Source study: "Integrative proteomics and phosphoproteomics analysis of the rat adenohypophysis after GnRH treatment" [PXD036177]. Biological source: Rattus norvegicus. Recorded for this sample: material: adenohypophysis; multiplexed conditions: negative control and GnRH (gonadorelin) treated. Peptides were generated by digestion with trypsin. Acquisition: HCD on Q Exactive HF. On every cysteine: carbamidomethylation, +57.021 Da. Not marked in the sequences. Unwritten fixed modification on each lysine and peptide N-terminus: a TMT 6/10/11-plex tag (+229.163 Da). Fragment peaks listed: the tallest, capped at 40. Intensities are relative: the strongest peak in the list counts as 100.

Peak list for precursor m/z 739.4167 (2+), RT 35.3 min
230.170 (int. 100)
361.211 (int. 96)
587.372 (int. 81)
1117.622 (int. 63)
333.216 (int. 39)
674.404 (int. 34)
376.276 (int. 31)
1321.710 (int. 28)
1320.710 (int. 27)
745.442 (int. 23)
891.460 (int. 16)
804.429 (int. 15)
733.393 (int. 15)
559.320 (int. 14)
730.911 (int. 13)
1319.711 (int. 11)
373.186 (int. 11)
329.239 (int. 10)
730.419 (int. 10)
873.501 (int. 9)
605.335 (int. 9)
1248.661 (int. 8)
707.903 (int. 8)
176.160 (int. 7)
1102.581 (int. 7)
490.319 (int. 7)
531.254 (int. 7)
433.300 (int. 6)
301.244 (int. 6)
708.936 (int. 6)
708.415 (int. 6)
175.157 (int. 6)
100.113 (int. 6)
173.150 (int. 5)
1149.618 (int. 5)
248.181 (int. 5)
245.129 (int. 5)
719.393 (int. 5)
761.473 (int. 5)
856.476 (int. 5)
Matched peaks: y(1) +K at 376.276, y(2) +G at 433.300, y(3) +G at 490.319, y(4) +P at 587.372, y(5) +S at 674.404, y(6) +A at 745.442, y(7) +Q at 873.501, y(9) +PF at 1117.622, y(9)(2+) at 559.320, b(1) +M at 361.211, b(3) +PF at 605.335, b(4) +Q at 733.393, b(5) +A at 804.429, b(6) +S at 891.460, y(7)-17 at 856.476, a(1) at 333.216, precursor-18(2+) at 730.419, internal-PF at 245.129, internal-PFQ at 373.186, internal-PFQAS at 531.254, whole tag at 230.170
Peptide call: MPFQASPGGK - 99%
Mods: only the fixed ones
Formula: C61[13C]8H110N14[15N]2O17S
Intensity explained: 77%
Protein match: Methyl-CpG-binding protein 2 (Mecp2, Q00566)
Residues: 224-233
Residues the ladder does not order: P2-F3